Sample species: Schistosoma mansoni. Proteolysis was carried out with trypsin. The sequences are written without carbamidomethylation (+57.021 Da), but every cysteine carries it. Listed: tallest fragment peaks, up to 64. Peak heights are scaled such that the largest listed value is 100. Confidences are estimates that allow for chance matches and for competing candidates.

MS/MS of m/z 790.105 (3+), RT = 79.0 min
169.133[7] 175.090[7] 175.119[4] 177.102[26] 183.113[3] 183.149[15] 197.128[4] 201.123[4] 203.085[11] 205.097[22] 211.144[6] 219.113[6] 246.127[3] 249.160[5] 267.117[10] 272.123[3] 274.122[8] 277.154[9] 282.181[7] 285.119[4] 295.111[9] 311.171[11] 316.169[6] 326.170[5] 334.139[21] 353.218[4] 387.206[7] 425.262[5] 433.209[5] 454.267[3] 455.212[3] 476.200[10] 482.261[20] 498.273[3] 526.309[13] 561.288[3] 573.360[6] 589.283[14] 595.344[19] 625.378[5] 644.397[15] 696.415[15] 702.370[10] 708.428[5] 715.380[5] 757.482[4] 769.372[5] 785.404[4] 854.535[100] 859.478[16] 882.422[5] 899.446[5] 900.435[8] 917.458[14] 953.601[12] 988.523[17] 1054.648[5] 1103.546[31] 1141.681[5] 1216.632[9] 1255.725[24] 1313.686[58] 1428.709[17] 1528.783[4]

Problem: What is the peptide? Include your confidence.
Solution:
- AMICIITNPVNSTVPIAAEILK (very strong)

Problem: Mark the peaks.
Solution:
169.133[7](?) 175.090[7](a2) 175.119[4](?) 177.102[26](?) 183.113[3](?) 183.149[15](?) 197.128[4](?) 201.123[4](?) 203.085[11](b2) 205.097[22](?) 211.144[6](?) 219.113[6](?) 246.127[3](?) 249.160[5](?) 267.117[10](?) 272.123[3](AAE internal) 274.122[8](?) 277.154[9](?) 282.181[7](PIA internal) 285.119[4](?) 295.111[9](?) 311.171[11](NPV internal) 316.169[6](b3) 326.170[5](?) 334.139[21](?) 353.218[4](PIAA internal) 387.206[7](ICI internal) 425.262[5](?) 433.209[5](?) 454.267[3](?) 455.212[3](?) 476.200[10](b4) 482.261[20](PIAAE internal) 498.273[3](?) 526.309[13](?) 561.288[3](a5) 573.360[6](y5) 589.283[14](b5) 595.344[19](PIAAEI internal) 625.378[5](?) 644.397[15](y6) 696.415[15](?) 702.370[10](b6) 708.428[5](?) 715.380[5](?) 757.482[4](y7) 769.372[5](?) 785.404[4](b7-H2O) 854.535[100](y8) 859.478[16](?) 882.422[5](?) 899.446[5](b8-H2O) 900.435[8](b8-NH3) 917.458[14](b8) 953.601[12](y9) 988.523[17](?) 1054.648[5](y10) 1103.546[31](?) 1141.681[5](y11) 1216.632[9](?) 1255.725[24](y12) 1313.686[58](?) 1428.709[17](?) 1528.783[4](?)
Further peaks fit a co-eluting peptide: GFEVLYMVDPIDEYAVTHLR (3+, m/z 789.73): 175.12 is y1, 205.10 is b2, 334.14 is b3, 425.26 is y3, 433.21 is b4, 526.31 is y4, 625.38 is y5, 696.42 is y6, 859.48 is y7, 988.52 is y8, 1103.55 is y9, 1216.63 is y10, 1313.69 is y11, 1428.71 is y12